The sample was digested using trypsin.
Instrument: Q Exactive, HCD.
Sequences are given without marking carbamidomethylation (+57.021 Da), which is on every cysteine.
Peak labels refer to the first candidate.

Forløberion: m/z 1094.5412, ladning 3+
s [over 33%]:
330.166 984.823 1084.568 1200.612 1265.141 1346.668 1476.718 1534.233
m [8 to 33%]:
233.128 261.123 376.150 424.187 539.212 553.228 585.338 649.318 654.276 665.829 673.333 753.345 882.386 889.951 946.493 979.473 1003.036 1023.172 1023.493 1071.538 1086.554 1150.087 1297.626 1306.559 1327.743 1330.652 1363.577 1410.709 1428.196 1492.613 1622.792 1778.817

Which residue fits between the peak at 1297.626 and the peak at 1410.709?
The interval measures 113.083 and matches leucine or isoleucine (L/I), residue mass 113.084.

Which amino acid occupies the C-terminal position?
It is lysine (K).

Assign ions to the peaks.
585.338 is y5 | 1071.538 is y9 | 1297.626 is y11 +PE | 649.318 is y11++ | 1410.709 is y12 +I | 1622.792 is y14 +PD | 889.951 is y15++ +R | 946.493 is y16++ +L | 1003.036 is y17++ +I | 1084.568 is y18++ +Y | 1150.087 is y19++ +M | 1200.612 is y20++ +T | 1265.141 is y21++ +E | 1346.668 is y22++ +Y | 1428.196 is y23++ +Y | 1476.718 is y24++ +P | 984.823 is y24+++ | 1534.233 is y25++ +D | 330.166 is b3 +TLD | 753.345 is b6 +PYY | 882.386 is b7 +E | 233.128 is int. PY-CO | 261.123 is int. PY | 376.150 is int. DPY | 424.187 is int. PYY | 539.212 is int. DPYY | 553.228 is int. PYYE | 654.276 is int. PYYET

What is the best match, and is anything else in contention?
TLDPYYETMYILRPDIPEEEVESHLTK 99%